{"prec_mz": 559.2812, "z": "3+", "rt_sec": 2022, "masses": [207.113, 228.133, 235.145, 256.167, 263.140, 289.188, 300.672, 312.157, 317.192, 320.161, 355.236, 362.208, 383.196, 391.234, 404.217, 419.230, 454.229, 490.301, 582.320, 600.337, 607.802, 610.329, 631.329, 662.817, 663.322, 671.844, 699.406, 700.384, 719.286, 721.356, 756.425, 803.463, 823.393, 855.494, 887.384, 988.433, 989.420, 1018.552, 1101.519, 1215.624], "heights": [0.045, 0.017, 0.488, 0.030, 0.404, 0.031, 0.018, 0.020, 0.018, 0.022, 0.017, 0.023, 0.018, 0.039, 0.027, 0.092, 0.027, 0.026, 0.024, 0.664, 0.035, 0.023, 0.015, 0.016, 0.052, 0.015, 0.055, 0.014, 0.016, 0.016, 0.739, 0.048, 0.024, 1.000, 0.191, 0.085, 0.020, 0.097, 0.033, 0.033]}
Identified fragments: y5+ at 719.286, y7+ at 887.384, y8+ at 988.433, y9+ at 1101.519, y10++ at 607.802, y11++ at 671.844, y12++ at 721.356, y11-H2O++ at 662.817, y11-NH3++ at 663.322, a2+ at 207.113
Sequence: YAVQLLTPAHQM[+15.9949]C[+57.0215]K
Posterior probability: 0.90
Calculated mass: 1674.8222 Da
Mass error: -0.2 ppm
Backbone bonds with an ion: 7 of 13
Neutral mass: 1674.822 Da
Residues the ladder does not order: Y1-A2, P8-A9, H10-K14
Probably co-isolated: VYVGVPVDAAK (2+, m/z 559.32): b2+ at 263.140, y3+ at 289.188, b3+ at 362.208, b4+ at 419.230, y6+ at 600.337, y7+ at 699.406, y8+ at 756.425, y9+ at 855.494, y10+ at 1018.552

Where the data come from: Sample species: Drosophila melanogaster. The sample: strain: S2 cells; material: nuclear extract; extract: immunoprecipitation eluate. Enzymatic digestion was performed using trypsin. The spectra were recorded on Orbitrap Fusion Lumos.